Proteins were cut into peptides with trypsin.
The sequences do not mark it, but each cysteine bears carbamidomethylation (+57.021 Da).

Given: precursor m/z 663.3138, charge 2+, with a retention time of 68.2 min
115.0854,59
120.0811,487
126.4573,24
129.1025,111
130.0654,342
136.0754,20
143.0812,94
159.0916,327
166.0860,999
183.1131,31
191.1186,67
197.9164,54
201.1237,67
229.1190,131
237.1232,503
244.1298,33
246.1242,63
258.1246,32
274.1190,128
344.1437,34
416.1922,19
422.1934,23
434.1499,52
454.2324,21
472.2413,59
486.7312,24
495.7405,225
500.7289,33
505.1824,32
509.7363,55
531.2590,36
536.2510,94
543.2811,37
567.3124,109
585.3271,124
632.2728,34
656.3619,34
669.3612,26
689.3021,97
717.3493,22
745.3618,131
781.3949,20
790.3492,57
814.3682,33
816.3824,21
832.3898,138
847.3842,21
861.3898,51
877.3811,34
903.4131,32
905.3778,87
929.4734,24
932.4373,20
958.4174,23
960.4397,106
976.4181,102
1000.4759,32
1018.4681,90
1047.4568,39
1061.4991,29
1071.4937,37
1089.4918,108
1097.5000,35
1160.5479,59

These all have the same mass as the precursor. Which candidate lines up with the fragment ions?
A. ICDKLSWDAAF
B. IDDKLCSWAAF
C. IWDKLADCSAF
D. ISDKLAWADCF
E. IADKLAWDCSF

Result: B, IDDKLCSWAAF. Matches (b and y ions) = 8 for A, 13 for B, 4 for C, 3 for D and 2 for E.

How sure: very high, 99%
Ions assigned: y1+ (166.0860), y2+ (237.1232), immonium F (120.0811), immonium W (159.0916), b7+ (832.3898), b2+ (229.1190), b6+ (745.3618), internal SW (274.1190), b5+ (585.3271), b5-H2O+ (567.3124), b9+ (1089.4918), b9-H2O++ (536.2510), internal AA (143.0812), b8+ (1018.4681), a2+ (201.1237), internal SW-CO (246.1242), b10+ (1160.5479), internal AA-CO (115.0854), b4+ (472.2413), b8++ (509.7363), internal CSW (434.1499), b9-H2O+ (1071.4937), y9+ (1097.5000), b3+ (344.1437), b7-H2O+ (814.3682), internal DK (244.1298), b8-H2O++ (500.7289), internal WA (258.1246), b4-H2O+ (454.2324), internal SWAA (416.1922)